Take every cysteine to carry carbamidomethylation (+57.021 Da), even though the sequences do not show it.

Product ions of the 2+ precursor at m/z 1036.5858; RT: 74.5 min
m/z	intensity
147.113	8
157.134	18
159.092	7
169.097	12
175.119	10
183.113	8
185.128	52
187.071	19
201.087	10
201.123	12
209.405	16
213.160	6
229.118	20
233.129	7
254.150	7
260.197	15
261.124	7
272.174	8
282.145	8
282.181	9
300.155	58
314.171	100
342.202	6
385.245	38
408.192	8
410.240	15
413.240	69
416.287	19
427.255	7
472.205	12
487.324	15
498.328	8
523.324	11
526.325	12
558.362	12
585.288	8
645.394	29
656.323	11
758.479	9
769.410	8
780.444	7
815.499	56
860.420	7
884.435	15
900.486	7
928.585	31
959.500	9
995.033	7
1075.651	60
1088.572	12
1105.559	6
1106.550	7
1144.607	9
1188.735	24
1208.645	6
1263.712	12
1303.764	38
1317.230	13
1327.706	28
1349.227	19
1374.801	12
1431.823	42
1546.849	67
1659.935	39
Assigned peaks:
147.11 y1
157.13 a2
183.11 internal-LS-H2O
185.13 b2
187.07 internal-AD
201.09 internal-AE
201.12 internal-LS
213.16 internal-VI
229.12 internal-EV
260.20 y2
282.15 internal-AEV-H2O
300.16 internal-AEV
314.17 b3
342.20 internal-EVI
385.25 a4
413.24 b4
416.29 y4
487.32 y5
498.33 a5
526.33 b5
558.36 y6
645.39 y7
758.48 y8
769.41 b8
815.50 y9
884.44 b9
928.59 y10
1075.65 y11
1188.74 y12
1303.76 y13
1374.80 y14
1431.82 y15
1546.85 y16
1659.94 y17
Suggested sequence: LAEVIDGADIFLGLSAAGVLK
Estimated confidence: 99%
Close rivals: -
Precursor error: +0.3 ppm; Cleavages seen: 18 of 20; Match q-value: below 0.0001; Source protein: Malic enzyme (NAD-binding) (maeA, Q0K6Z3); Species: Cupriavidus necator; Measured neutral mass: 2071.157 Da

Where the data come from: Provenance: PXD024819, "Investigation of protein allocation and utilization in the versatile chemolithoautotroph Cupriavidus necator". Organism of origin: Cupriavidus necator H16. Sample conditions: strain: H16 (DSM 428); genome: GCA_000009285.2; material: whole cells; setting: chemostat steady state; medium: minimal medium, ammonium limitation (fructose carbon source); dilution rate: 0.20 per hour. Cleavage enzyme: trypsin. For these measurements the instrument was Q Exactive HF and fragmentation was done by HCD.